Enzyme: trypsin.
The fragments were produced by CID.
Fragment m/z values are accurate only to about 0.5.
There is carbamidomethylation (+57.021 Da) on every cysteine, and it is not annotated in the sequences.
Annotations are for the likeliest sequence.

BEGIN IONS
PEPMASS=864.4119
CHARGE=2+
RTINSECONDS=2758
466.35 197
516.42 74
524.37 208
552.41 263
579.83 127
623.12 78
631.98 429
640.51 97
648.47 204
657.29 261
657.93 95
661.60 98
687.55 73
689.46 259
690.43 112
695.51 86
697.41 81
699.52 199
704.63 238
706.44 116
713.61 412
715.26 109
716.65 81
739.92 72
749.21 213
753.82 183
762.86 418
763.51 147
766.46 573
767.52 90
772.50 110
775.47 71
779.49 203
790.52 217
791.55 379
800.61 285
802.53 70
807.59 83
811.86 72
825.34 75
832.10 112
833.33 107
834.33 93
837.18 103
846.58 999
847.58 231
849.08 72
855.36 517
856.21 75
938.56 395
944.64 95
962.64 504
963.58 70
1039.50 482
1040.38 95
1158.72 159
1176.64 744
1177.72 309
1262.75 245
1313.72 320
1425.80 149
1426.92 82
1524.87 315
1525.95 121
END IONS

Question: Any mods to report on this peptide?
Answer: No, nothing to report.

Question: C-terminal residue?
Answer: Lysine (K)

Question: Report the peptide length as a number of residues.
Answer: 16 residues.

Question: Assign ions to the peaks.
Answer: 466.35: y(4)+ | 695.51: y(6)+ | 766.46: y(7)+ | 938.56: y(9)+ | 1039.50: y(10)+ | 1176.64: y(11)+ | 1313.72: y(12)+ | 779.49: y(14)++ | 552.41: b(5)+ | 689.46: b(6)+ | 790.52: b(7)+ | 847.58: b(8)+ | 962.64: b(9)+ | 1262.75: b(12)+ | 631.98: b(12)++ | 1425.80: b(13)+ | 713.61: b(13)++ | 1524.87: b(14)+ | 791.55: b(15)++ | 772.50: b(7)-H2O+ | 944.64: b(9)-H2O+ | 524.37: a(5)+ | 855.36: parent-H2O++ | 690.43: b(6)+ isotope | 767.52: y(7)+ isotope | 963.58: b(9)+ isotope | 1040.38: y(10)+ isotope | 1177.72: y(11)+ isotope | 1525.95: b(14)+ isotope

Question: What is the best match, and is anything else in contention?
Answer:
* GLMIHHTGDANDYVGK (confidence 99%)

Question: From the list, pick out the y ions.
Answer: y4, y6, y7, y9, y10, y11, y12 and y14.

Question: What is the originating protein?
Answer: Glutamate synthase, large subunit (gltB, A0A0H3KEH4), residues 1280 to 1295.

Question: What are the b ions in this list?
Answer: b5, b6, b7, b8, b9, b12, b13, b14 and b15.

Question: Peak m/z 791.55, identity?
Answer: The peak at m/z 791.55 belongs to b(15)++, i.e. the first 15 residues (GLMIHHTGDANDYVG), charge 2+.